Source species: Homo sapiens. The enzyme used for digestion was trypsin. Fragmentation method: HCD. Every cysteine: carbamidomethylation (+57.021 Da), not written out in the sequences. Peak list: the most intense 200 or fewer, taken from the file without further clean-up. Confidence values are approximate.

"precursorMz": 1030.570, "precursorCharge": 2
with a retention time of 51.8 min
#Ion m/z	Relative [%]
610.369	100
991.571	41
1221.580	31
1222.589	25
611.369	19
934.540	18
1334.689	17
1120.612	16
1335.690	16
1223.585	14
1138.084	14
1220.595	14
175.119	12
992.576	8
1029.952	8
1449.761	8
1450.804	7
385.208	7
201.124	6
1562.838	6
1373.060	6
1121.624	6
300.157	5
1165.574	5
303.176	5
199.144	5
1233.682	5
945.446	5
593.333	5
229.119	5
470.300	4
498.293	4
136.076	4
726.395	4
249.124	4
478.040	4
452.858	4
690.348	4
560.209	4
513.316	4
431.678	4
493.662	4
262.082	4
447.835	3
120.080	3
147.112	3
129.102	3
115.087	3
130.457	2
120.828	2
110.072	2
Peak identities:
ion	m/z
y1 +R	175.119
y2 +Q	303.176
y4 +PI	513.316
y5 +P	610.369
y8 +PNI	934.540
y9 +G	991.571
y10 +E	1120.612
y11 +L	1233.682
y13 +DT	1449.761
y14 +L	1562.838
b2 +VV	199.144
b4 +EG	385.208
b5 +I	498.293
b7 +LD	726.395
b14	1450.804
y5-NH3	593.333
a5	470.300
internal VE-CO	201.124
internal VE	229.119
internal EGI	300.157
y5 M+1	611.369
y9 M+1	992.576
y10 M+1	1121.624
Hits:
  VVEGILDTLEGPNIPPIQR (near certain)
Modified residues: none
Elemental formula: C92H154N24O29
Intensity explained: 59%
Cleavages seen: 13 of 18
Protein match: Protein YIPF3 (YIPF3, Q9GZM5)
Protein positions: 299-317
Species: Homo sapiens
Observed mass: 2059.125 Da